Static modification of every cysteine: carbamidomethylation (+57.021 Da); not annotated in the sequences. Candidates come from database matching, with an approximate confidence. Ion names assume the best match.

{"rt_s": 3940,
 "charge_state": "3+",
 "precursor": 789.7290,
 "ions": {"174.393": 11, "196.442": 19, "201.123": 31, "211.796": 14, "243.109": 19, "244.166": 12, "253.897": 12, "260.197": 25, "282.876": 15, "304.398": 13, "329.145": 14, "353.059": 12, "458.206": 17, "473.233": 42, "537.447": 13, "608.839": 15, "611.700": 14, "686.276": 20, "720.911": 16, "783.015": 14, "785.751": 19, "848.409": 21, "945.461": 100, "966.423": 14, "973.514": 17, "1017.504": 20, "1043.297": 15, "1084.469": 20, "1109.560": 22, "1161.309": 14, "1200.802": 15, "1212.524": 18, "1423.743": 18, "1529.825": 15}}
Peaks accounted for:
260.197: y2
848.409: y10
945.461: y11
473.233: y11++
243.109: b3
1109.560: b12
329.145: int. NVD
ID: GANVDVKGPGVDIEAPGTGGGGSDLK, about even, 60%; other, about even, 40%

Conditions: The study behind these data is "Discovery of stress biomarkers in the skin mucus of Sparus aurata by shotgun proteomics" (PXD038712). Sample species: Sparus aurata. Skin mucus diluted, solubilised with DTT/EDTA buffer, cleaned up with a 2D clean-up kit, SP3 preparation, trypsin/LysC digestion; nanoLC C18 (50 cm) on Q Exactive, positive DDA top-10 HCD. The sample: material: skin mucus; treatment: hypoxia. Digest: trypsin. Instrument used: Q Exactive.